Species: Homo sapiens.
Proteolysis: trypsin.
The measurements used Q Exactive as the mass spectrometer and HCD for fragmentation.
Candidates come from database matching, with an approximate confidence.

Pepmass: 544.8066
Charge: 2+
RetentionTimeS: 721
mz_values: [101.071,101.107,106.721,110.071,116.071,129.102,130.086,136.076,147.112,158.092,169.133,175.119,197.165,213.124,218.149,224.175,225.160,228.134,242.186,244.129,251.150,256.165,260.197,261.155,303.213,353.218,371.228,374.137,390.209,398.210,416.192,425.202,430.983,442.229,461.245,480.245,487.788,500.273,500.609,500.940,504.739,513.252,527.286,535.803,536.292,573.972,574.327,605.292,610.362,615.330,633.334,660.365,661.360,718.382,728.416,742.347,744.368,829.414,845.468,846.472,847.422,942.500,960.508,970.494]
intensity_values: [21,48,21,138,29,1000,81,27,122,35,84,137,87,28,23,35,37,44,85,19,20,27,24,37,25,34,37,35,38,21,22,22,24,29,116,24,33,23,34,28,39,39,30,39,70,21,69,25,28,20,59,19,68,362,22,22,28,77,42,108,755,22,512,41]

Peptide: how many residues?
It has 11 residues.

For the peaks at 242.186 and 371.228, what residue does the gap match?
Gap 129.042: glutamate (E), residue mass 129.043.

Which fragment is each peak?
175.119,y1
390.209,y4
461.245,y5
574.327,y6
661.360,y7
718.382,y8
847.422,y9
960.508,y10
242.186,b2
371.228,b3
158.092,y1-NH3
829.414,y9-H2O
942.500,y10-H2O
224.175,b2-H2O
225.160,b2-NH3
353.218,b3-H2O
101.107,a1
535.803,precursor-H2O(2+)
536.292,precursor-NH3(2+)
256.165,int. IAA

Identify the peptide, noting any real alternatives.
  KLEGSIAASGR [99%]
Likely also present: GAVLHHLVNK (2+), giving y1 147.112, b3 228.134, y2 261.155, y5 610.362, b6 615.330, b7 728.416